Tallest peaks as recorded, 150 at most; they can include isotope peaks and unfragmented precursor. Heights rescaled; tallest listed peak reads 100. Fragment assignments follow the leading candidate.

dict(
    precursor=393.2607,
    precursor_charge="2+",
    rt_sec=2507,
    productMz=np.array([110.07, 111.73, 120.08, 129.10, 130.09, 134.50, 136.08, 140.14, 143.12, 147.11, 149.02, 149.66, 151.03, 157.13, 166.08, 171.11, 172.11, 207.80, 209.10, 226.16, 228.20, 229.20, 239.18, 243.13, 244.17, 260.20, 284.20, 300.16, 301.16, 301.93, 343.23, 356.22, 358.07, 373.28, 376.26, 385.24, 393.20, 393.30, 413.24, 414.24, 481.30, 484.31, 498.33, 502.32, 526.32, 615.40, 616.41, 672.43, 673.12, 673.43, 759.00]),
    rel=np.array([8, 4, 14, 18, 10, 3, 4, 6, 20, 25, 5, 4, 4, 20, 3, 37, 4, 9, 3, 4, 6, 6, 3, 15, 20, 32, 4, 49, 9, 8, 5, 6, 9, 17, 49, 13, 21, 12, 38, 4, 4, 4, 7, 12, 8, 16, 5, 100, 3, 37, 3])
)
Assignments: 129.10 y1-H2O, 130.09 y1-NH3, 143.12 a2, 147.11 y1, 171.11 b2, 172.11 b2 iso1, 243.13 internal-LE, 260.20 y2, 284.20 b3, 300.16 internal-GLE, 301.16 internal-GLE iso1, 356.22 internal-LEI, 373.28 y3, 385.24 a4, 413.24 b4, 414.24 b4 iso1, 484.31 y4-H2O, 498.33 a5, 502.32 y4, 526.32 b5, 615.40 y5, 672.43 y6, 673.43 y6 iso1
Best candidate: IGLEILK, probability 98%
Modifications: none
Error: +1.3 ppm
Cleavages seen: 6 of 6
Precursor neutral mass: 784.507 Da
Order not fixed by the main ion series: none

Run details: Enzymatic digestion was performed using trypsin. Acquisition: HCD on Q Exactive.